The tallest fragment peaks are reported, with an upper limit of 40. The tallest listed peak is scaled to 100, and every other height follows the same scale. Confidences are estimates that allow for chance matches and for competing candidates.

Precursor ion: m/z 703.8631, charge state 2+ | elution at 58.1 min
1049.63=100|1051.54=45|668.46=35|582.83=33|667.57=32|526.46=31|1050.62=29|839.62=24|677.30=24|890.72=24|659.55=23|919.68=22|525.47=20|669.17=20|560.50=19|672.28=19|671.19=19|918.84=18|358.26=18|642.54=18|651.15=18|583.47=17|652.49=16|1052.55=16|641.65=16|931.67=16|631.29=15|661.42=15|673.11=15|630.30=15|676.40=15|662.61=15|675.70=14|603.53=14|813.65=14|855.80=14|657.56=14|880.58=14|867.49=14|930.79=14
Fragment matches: none
First choice: not identified
Measured neutral mass: 1405.712 Da

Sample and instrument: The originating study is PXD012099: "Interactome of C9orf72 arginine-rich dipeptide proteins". The sample originates from Drosophila melanogaster. The sample: material: brain (adult neurons); genotype: elavGS-driven polyPR (90-100 repeats) with GSTAP tag; treatment: bait: polyPR; extract: tandem affinity purification (GSTAP). Peptides were generated by digestion with trypsin. The mass spectrometer used was LTQ Orbitrap Velos, with CID as the fragmentation method. Fragments were measured at unit resolution, so match them within 0.5 m/z.